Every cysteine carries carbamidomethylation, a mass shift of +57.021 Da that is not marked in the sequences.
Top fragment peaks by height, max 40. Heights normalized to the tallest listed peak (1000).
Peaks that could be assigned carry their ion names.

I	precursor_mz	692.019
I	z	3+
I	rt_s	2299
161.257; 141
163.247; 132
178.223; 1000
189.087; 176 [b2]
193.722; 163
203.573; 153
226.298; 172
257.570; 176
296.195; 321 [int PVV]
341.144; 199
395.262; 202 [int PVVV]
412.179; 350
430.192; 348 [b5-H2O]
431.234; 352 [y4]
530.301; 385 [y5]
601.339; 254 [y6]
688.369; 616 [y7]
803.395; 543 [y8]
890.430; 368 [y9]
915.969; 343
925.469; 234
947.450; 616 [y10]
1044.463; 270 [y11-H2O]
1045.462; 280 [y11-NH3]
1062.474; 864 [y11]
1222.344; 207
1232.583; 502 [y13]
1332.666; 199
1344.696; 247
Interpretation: STSTAPVVVGIDGSDSAVNAAR
Chance of being right: 0.90
PTMs: none; Chemical formula: C85H144N26O34; Monoisotopic mass: 2073.0338 Da; Intensity explained: 62%; Backbone bonds with an ion: 10 of 21; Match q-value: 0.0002; Source protein: Universal stress protein family protein (MSMEG_5733, A0R478); Species: Mycolicibacterium smegmatis; Observed mass: 2073.035 Da; Order taken from the database: S1-T2, S3-V9, G10-I11, N19-R22

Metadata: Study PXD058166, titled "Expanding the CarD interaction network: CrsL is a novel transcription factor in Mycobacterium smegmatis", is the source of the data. The sample comes from Mycolicibacterium smegmatis. Recorded for this sample: material: cells; genotype: CarD-FLAG; treatment: anhydrotetracycline induction; dose: 1 ng/mL anhydrotetracycline; time: stationary phase (24 h); medium: Middlebrook 7H9 with 0.2% glycerol and 0.05% Tween 80; extract: anti-FLAG immunoprecipitation eluate. Digestion protease: trypsin. Tandem mass spectra were obtained on Orbitrap Fusion Lumos by means of HCD fragmentation.